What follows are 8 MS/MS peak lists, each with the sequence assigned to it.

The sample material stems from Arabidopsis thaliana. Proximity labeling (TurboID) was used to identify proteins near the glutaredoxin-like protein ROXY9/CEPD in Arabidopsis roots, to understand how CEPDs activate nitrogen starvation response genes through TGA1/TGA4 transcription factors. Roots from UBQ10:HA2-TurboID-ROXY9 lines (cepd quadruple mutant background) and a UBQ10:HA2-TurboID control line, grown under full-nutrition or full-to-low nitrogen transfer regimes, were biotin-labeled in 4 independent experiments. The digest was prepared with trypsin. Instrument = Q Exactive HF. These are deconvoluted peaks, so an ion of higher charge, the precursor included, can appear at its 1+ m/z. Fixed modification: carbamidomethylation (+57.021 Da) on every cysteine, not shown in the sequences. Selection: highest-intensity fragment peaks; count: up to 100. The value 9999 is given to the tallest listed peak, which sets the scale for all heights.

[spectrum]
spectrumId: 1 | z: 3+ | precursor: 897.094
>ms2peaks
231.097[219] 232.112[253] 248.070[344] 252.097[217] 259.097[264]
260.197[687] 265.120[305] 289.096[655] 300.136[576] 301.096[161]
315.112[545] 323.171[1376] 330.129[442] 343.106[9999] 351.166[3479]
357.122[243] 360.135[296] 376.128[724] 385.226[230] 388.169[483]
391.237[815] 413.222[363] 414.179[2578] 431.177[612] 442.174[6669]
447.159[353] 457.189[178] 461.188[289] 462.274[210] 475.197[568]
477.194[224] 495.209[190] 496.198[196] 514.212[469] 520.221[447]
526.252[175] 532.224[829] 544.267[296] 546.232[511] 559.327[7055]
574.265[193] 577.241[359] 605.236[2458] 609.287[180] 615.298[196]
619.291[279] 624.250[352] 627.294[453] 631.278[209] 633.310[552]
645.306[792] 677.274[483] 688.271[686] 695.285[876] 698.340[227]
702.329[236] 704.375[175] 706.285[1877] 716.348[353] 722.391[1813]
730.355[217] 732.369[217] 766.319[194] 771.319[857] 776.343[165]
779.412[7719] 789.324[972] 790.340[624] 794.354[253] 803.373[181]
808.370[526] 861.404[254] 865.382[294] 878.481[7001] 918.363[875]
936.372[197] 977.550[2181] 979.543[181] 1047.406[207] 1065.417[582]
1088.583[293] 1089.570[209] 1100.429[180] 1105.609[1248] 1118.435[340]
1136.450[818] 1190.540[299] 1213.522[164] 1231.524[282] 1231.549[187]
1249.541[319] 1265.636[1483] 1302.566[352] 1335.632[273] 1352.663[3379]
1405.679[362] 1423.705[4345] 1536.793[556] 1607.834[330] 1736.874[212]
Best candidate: QACVYTTEEAIASCQVVGYPAMIK
Confidence: very strong, 99%
Stretches of unproven order: Q1-C3, V4-E8, I23-K24
Peaks accounted for: 260.197: y2 | 391.237: y3 | 462.274: y4 | 559.327: y5 | 722.391: y6 | 779.412: y7 | 878.481: y8 | 977.550: y9 | 1105.609: y10 | 1265.636: y11 | 1352.663: y12 | 1423.705: y13 | 1536.793: y14 | 1607.834: y15 | 1736.874: y16 | 360.135: b3 | 1088.583: y10-NH3 | 1335.632: y12-NH3 | 343.106: b3-NH3 | 442.174: b4-NH3 | 605.236: b5-NH3 | 706.285: b6-NH3 | 936.372: b8-NH3 | 1065.417: b9-NH3 | 1136.450: b10-NH3 | 1249.541: b11-NH3 | 231.097: internal TE | 248.070: internal SC | 265.120: internal YT | 289.096: internal CQ | 300.136: internal PAM | 330.129: internal EEA | 376.128: internal SCQ | 413.222: internal PAMI | 431.177: internal TEEA | 461.188: internal TTEE | 475.197: internal SCQV | 495.209: internal YTTE

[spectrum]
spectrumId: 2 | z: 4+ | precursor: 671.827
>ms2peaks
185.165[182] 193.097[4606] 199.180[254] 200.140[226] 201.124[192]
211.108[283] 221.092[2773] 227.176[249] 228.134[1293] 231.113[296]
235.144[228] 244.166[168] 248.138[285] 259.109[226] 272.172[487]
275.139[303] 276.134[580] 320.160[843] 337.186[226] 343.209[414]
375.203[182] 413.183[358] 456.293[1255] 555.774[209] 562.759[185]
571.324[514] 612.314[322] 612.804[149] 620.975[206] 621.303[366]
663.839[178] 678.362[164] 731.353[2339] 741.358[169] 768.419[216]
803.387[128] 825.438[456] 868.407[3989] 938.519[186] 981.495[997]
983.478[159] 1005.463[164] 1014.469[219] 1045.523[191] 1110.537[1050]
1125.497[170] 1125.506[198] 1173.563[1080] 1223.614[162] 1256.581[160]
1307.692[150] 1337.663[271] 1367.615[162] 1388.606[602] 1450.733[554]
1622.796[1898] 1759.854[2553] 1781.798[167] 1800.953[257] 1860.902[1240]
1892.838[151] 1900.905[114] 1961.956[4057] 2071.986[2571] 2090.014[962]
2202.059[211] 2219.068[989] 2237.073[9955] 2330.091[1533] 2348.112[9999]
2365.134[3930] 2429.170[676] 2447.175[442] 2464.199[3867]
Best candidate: GYVQFQTTHGDLNIELHCDIAPR
Confidence: very strong, 99%
Stretches of unproven order: G1-Y2, G10-L12, P22-R23
Peaks accounted for: 272.172: y2 | 343.209: y3 | 456.293: y4 | 571.324: y5 | 731.353: y6 | 868.407: y7 | 981.495: y8 | 1110.537: y9 | 555.774: y9 2+ | 1223.614: y10 | 612.314: y10 2+ | 1337.663: y11 | 1622.796: y14 | 1759.854: y15 | 1860.902: y16 | 620.975: y16 3+ | 1961.956: y17 | 2090.014: y18 | 2237.073: y19 | 2365.134: y20 | 2464.199: y21 | 221.092: b2 | 320.160: b3 | 803.387: y14-NH3 2+ | 2071.986: y18-H2O | 2219.068: y19-H2O | 2348.112: y20-NH3 | 2447.175: y21-NH3 | 193.097: a2 | 200.140: internal VQ-CO | 228.134: internal VQ | 248.138: internal QF-CO | 276.134: internal QF | 375.203: internal VQF

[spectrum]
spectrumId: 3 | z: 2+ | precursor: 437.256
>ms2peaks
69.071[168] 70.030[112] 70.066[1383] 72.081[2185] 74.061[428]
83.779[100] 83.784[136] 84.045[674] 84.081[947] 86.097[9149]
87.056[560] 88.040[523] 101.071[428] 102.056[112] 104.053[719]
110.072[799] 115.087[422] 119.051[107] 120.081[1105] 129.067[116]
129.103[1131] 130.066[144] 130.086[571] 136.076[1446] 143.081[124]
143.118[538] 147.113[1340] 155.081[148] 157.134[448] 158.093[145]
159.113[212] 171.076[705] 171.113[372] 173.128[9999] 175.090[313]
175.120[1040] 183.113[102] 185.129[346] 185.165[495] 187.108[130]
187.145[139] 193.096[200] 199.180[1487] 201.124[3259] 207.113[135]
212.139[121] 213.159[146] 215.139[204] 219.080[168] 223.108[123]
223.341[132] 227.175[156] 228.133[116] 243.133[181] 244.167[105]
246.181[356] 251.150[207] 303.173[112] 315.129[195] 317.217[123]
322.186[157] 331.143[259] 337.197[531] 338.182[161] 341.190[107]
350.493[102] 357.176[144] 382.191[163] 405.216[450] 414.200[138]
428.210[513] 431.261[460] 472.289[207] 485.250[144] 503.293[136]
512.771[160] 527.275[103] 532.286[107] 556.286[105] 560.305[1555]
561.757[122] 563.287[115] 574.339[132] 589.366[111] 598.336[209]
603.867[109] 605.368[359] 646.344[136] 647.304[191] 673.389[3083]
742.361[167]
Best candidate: SLIENAVK
Confidence: very strong, 99%
Stretches of unproven order: S1-L2
Peaks accounted for: 147.113: y1 | 246.181: y2 | 317.217: y3 | 431.261: y4 | 560.305: y5 | 673.389: y6 | 337.197: y6 2+ | 201.124: b2 | 129.103: y1-H2O | 130.086: y1-NH3 | 183.113: b2-H2O | 173.128: a2 | 143.118: internal AV-CO | 171.113: internal AV | 199.180: internal LI-CO | 215.139: internal IE-CO | 227.175: internal LI | 243.133: internal IE | 315.129: internal ENA | 357.176: internal IEN | 414.200: internal ENAV | 72.081: Imm-V | 84.045: Imm-E-H2O | 84.081: Imm-K-NH3 | 86.097: Imm-L/I | 87.056: Imm-N | 102.056: Imm-E

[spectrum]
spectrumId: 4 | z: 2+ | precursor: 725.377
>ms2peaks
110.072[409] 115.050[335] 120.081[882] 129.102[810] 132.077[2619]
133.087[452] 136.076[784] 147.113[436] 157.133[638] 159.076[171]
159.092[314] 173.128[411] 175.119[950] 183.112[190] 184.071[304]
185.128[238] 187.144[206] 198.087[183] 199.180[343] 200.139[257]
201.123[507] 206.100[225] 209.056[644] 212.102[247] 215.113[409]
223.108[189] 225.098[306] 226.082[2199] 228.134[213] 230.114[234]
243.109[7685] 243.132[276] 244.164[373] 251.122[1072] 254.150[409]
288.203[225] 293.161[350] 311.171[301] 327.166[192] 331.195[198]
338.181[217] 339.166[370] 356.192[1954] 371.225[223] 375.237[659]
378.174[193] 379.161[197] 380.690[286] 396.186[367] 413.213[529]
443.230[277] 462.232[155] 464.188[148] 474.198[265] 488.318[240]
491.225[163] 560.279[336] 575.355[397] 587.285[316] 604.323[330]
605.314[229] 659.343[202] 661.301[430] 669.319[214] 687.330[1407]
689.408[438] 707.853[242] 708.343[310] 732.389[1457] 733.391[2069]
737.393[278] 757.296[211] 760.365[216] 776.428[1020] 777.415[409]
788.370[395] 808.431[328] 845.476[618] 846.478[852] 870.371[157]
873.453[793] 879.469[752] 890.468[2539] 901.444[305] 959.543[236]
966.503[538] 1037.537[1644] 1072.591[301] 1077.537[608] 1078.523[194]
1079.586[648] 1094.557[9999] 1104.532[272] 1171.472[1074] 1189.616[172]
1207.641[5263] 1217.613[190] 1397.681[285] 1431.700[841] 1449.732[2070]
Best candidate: NQIGFNSNSLSIR
Confidence: very strong, 99%
Stretches of unproven order: N1-Q2, S7-N8
Peaks accounted for: 175.119: y1 | 288.203: y2 | 375.237: y3 | 488.318: y4 | 575.355: y5 | 776.428: y7 | 890.468: y8 | 1037.537: y9 | 1094.557: y10 | 1207.641: y11 | 604.323: y11 2+ | 243.109: b2 | 356.192: b3 | 413.213: b4 | 560.279: b5 | 1077.537: y10-NH3 | 659.343: y12-H2O 2+ | 225.098: b2-H2O | 226.082: b2-NH3 | 338.181: b3-H2O | 339.166: b3-NH3 | 396.186: b4-NH3 | 215.113: a2 | 173.128: internal SL-CO | 183.112: internal SL-H2O | 201.123: internal SL | 120.081: Imm-F

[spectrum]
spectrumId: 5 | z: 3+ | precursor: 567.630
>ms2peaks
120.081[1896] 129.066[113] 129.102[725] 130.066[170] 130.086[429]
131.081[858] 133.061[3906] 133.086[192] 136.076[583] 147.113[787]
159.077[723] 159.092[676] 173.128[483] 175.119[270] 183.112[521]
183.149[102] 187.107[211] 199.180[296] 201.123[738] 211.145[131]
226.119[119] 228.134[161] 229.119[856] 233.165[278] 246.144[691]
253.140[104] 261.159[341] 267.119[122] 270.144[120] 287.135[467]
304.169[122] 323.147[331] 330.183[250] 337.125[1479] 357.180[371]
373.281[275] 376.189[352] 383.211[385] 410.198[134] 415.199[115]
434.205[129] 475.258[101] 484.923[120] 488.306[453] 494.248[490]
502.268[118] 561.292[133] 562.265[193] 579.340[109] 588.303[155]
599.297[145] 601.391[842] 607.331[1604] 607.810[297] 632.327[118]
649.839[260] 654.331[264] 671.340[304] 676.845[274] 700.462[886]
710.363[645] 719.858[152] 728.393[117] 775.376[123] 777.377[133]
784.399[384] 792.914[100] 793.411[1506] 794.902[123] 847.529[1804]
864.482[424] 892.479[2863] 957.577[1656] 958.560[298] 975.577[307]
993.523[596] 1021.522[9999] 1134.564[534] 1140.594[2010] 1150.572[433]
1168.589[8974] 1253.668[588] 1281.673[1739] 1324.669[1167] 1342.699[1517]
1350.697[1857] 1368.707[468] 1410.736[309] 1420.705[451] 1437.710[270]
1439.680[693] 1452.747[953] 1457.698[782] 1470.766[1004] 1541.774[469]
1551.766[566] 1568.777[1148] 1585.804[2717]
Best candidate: RAEHIWVEFLSSLN
Confidence: very strong, 99%
Stretches of unproven order: R1-H4
Peaks accounted for: 133.061: y1 | 246.144: y2 | 494.248: b4 | 607.331: b5 | 304.169: b5 2+ | 793.411: b6 | 892.479: b7 | 1021.522: b8 | 1168.589: b9 | 1281.673: b10 | 1368.707: b11 | 228.134: y2-H2O | 229.119: y2-NH3 | 1150.572: b9-H2O | 1350.697: b11-H2O | 719.858: b12-NH3 2+ | 579.340: a5 | 864.482: a7 | 993.523: a8 | 1140.594: a9 | 173.128: internal LS-CO | 183.112: internal LS-H2O | 201.123: internal LS | 233.165: internal FL-CO | 261.159: internal FL | 376.189: internal VEF | 415.199: internal WVE | 562.265: internal WVEF | 120.081: Imm-F | 159.092: Imm-W

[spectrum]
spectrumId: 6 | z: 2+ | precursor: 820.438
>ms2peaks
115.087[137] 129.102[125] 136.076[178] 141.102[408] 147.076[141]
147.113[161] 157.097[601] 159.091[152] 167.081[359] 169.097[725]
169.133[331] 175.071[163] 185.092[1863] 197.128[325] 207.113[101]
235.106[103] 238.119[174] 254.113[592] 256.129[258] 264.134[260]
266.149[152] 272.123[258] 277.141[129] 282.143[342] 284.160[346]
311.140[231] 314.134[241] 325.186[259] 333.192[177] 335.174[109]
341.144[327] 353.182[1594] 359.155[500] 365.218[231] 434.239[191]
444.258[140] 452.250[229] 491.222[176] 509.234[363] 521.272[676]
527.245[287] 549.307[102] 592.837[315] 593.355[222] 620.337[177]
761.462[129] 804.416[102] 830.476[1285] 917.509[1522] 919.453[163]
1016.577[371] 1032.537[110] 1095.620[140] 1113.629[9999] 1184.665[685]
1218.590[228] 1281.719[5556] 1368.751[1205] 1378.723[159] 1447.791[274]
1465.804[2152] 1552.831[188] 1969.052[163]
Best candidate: SSPSPAPVSPLVSTWK
Confidence: very strong, 99%
Stretches of unproven order: P10-L11
Peaks accounted for: 147.113: y1 | 333.192: y2 | 434.239: y3 | 521.272: y4 | 620.337: y5 | 830.476: y7 | 917.509: y8 | 1016.577: y9 | 1113.629: y10 | 1184.665: y11 | 592.837: y11 2+ | 1281.719: y12 | 1368.751: y13 | 1465.804: y14 | 1552.831: y15 | 175.071: b2 | 272.123: b3 | 359.155: b4 | 527.245: b6 | 129.102: y1-H2O | 1095.620: y10-H2O | 1447.791: y14-H2O | 254.113: b3-H2O | 341.144: b4-H2O | 509.234: b6-H2O | 147.076: a2 | 141.102: internal PA-CO | 157.097: internal SP-CO | 167.081: internal SP-H2O | 169.097: internal PA | 169.133: internal PV-CO | 185.092: internal SP | 197.128: internal PV | 238.119: internal SPA-H2O | 256.129: internal SPA | 264.134: internal PSP-H2O | 266.149: internal PAP | 282.143: internal PSP | 284.160: internal PVS | 353.182: internal PSPA | 365.218: internal PAPV | 452.250: internal PAPVS | 549.307: internal PSPAPV | 159.091: Imm-W

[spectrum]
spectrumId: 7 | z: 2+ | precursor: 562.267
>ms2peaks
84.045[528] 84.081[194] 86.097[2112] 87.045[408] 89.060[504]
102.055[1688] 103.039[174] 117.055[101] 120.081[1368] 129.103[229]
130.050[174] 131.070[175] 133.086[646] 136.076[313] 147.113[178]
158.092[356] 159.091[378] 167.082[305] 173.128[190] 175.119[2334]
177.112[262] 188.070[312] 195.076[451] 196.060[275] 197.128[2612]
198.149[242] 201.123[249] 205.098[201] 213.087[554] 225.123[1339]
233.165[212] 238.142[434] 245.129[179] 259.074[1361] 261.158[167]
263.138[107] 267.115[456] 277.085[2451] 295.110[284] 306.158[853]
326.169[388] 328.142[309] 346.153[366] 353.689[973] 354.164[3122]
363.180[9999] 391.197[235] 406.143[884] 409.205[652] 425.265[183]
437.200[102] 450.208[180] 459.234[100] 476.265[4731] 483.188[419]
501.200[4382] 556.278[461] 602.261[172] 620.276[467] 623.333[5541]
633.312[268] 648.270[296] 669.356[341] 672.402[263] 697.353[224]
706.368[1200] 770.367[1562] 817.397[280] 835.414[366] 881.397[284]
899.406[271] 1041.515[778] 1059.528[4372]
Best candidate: (-17.03)-QLEM(+15.99)FLGMR
Confidence: very strong, 99%
Stretches of unproven order: Q1-L2
Peaks accounted for: 175.119: y1 | 306.158: y2 | 363.180: y3 | 476.265: y4 | 623.333: y5 | 770.367: y6 | 899.406: y7 | 450.208: y7 2+ | 225.123: b2 | 354.164: b3 | 501.200: b4 | 648.270: b5 | 158.092: y1-NH3 | 346.153: y3-NH3 | 459.234: y4-NH3 | 706.368: y6-CH4SO | 835.414: y7-CH4SO | 881.397: y7-H2O | 437.200: b4-CH4SO | 483.188: b4-H2O | 697.353: b6-CH4SO | 84.045: a1 | 197.128: a2 | 326.169: a3 | 620.276: a5 | 233.165: internal FL-CO | 259.074: internal EM(+15.99)-H2O | 261.158: internal FL | 267.115: internal M(+15.99)F-CO | 277.085: internal EM(+15.99) | 295.110: internal M(+15.99)F | 86.097: Imm-L/I | 102.055: Imm-E | 120.081: Imm-F

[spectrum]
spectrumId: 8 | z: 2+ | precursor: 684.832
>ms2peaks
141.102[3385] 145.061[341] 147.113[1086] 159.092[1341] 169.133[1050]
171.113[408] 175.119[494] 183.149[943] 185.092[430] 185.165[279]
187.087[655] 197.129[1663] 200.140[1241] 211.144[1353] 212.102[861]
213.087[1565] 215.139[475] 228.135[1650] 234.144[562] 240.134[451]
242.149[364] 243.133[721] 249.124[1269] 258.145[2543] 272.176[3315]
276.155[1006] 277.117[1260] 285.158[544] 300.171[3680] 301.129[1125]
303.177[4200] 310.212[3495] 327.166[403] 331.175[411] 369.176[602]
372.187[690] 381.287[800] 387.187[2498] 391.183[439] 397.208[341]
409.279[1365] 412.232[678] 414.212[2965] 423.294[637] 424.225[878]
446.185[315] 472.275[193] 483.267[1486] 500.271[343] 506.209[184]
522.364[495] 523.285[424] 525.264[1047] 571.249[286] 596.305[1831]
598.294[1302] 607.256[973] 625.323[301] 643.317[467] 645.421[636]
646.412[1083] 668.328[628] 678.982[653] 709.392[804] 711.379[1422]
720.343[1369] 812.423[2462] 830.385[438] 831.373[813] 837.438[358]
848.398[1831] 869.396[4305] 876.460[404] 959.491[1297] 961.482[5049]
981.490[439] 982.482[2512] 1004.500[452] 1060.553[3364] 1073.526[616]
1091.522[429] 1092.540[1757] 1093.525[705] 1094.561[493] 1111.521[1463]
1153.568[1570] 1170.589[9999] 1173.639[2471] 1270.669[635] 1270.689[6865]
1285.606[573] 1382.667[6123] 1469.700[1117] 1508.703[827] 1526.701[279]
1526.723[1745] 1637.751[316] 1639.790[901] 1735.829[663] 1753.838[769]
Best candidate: SGLEIWCVYNK
Confidence: strong, 90%
Stretches of unproven order: S1-G2, W6-C7, V8-N10
Peaks accounted for: 147.113: y1 | 523.285: y4 | 869.396: y6 | 982.482: y7 | 1111.521: y8 | 145.061: b2 | 258.145: b3 | 387.187: b4 | 500.271: b5 | 240.134: b3-H2O | 369.176: b4-H2O | 472.275: a5 | 159.092: Imm-W